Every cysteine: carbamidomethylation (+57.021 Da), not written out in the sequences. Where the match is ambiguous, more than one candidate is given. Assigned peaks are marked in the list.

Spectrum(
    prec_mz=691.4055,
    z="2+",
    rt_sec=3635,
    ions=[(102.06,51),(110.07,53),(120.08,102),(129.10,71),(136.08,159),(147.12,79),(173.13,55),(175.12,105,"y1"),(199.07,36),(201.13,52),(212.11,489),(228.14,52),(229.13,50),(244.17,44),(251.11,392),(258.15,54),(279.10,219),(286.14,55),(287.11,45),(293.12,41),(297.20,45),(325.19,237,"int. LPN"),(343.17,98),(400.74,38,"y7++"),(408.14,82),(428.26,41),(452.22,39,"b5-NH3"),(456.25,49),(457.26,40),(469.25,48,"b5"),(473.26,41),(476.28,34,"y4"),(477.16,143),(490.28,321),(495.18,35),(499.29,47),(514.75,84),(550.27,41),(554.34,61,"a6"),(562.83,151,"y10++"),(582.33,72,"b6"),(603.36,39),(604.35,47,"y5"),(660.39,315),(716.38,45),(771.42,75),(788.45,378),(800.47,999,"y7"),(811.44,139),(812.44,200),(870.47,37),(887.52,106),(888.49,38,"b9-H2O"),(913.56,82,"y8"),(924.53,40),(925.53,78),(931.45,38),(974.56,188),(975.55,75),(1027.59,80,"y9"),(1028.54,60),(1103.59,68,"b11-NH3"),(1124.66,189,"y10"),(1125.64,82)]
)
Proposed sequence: SGLPNIPVQTISR (0.99)
Formula: C60H104N18O19
Monoisotopic mass: 1380.7725 Da
Mass error: +17.3 ppm
Matched intensity: 31%
Bond coverage: 7 of 12
Protein: Transferrin receptor protein 1 (TFRC, P02786)
Species: Homo sapiens
Measured neutral mass: 1380.796 Da
Termini: one end was not made by the enzyme
Order not shown by the fragments: S1-L3, P7-V8, T10-S12

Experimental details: Organism: Homo sapiens. Conditions of this sample: strain: HK-2; material: cells. Protein digestion was performed with trypsin. Spectra were acquired by HCD fragmentation; the instrument was Q Exactive.